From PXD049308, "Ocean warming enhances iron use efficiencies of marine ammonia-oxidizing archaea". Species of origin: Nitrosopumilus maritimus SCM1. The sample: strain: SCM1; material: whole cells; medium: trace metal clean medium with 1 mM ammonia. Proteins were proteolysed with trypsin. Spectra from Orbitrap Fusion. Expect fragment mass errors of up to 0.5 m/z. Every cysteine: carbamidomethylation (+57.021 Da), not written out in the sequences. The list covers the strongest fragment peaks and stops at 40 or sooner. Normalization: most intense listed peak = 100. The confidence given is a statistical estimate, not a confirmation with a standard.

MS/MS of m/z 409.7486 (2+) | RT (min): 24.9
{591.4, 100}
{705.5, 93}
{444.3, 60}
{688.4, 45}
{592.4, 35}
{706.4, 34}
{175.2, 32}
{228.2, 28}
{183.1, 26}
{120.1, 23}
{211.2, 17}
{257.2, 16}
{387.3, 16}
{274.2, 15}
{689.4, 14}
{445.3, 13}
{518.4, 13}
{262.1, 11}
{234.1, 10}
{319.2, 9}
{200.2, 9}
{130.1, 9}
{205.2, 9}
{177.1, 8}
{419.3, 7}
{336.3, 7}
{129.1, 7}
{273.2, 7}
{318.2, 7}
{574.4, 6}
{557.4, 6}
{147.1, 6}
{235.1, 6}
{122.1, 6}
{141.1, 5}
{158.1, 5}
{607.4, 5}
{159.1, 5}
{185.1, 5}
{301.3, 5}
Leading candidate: INFGIVR
Probability: 0.99
Mods: none | Molecular formula: C38H63N11O9 | Theoretical neutral mass: 817.4810 Da | Precursor error: +2.0 ppm | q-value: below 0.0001 | Protein match: Histidine--tRNA ligase (Nmar_0236, A9A304) | Position in protein: 258-264 | Organism: Nitrosopumilus maritimus | Order taken from the database: none
Peak identities:
- 175.2: y1
- 274.2: y2
- 387.3: y3
- 444.3: y4
- 591.4: y5
- 705.5: y6
- 228.2: b2
- 158.1: y1-NH3
- 257.2: y2-NH3
- 574.4: y5-NH3
- 688.4: y6-NH3
- 211.2: b2-NH3
- 200.2: a2
- 120.1: immonium F
- 445.3: y4 13C
- 592.4: y5 13C
- 689.4: y6-NH3 13C
- 706.4: y6 13C